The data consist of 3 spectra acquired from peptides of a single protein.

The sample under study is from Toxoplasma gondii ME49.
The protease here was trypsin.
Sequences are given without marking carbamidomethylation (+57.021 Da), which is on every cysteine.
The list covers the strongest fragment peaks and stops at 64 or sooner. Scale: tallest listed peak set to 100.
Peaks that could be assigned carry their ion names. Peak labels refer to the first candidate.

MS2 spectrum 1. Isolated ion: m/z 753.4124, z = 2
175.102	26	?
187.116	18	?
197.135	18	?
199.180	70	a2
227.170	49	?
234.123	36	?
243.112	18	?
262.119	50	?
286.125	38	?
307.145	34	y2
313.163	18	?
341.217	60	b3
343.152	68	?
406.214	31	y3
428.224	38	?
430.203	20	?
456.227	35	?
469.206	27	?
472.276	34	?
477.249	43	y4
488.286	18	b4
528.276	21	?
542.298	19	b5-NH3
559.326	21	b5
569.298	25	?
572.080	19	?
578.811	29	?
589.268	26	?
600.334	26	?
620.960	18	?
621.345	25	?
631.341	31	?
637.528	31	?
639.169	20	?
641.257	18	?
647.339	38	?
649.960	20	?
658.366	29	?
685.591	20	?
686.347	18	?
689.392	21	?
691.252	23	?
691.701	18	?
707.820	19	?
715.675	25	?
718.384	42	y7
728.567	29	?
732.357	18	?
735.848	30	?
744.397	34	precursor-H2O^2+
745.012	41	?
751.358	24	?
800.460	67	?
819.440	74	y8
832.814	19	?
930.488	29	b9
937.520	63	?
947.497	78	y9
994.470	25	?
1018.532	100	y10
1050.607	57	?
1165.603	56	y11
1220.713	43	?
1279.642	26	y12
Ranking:
  LLNFAQTAAVAVCK [99%]

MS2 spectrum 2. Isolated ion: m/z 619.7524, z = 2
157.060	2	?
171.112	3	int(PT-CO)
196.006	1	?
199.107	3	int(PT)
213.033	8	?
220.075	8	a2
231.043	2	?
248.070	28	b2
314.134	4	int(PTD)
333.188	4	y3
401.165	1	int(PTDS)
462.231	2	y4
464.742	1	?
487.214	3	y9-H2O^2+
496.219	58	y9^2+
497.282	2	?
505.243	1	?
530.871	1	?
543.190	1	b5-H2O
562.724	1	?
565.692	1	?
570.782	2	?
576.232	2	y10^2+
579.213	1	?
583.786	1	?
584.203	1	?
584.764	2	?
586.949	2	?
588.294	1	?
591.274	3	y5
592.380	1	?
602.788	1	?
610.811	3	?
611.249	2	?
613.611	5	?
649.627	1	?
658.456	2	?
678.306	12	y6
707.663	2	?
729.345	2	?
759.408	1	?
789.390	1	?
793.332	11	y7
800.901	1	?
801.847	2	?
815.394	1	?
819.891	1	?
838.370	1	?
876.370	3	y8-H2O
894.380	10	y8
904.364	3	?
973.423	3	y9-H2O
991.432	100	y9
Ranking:
  SCPTDSEESAR [99%]

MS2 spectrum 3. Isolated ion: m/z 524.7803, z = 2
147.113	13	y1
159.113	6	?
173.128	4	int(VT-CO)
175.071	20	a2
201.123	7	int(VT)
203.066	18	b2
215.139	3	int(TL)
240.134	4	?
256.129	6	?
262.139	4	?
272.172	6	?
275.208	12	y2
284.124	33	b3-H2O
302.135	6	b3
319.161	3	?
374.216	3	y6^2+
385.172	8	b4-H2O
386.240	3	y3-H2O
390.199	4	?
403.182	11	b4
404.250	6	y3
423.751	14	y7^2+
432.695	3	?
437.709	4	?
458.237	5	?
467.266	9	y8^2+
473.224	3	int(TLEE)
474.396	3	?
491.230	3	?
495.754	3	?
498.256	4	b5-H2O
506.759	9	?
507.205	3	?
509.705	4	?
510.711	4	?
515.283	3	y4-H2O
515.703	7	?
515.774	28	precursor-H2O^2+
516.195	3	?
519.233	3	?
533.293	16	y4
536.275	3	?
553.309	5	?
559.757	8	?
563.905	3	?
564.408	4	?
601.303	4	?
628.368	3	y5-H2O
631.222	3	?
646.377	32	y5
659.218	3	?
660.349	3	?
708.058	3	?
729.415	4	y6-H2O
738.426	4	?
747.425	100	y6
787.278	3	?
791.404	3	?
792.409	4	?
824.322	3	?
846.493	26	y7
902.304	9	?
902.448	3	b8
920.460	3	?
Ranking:
  DSVTLEEKK [99%]

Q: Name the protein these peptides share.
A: Biotin-acetyl-CoA-carboxylase ligase (TGME49_289760, S8F021).

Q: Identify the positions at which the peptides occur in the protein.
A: DSVTLEEKK (472-480), LLNFAQTAAVAVCK (504-517), SCPTDSEESAR (790-800).

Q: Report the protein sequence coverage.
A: 4% of the sequence (34 out of 902 residues).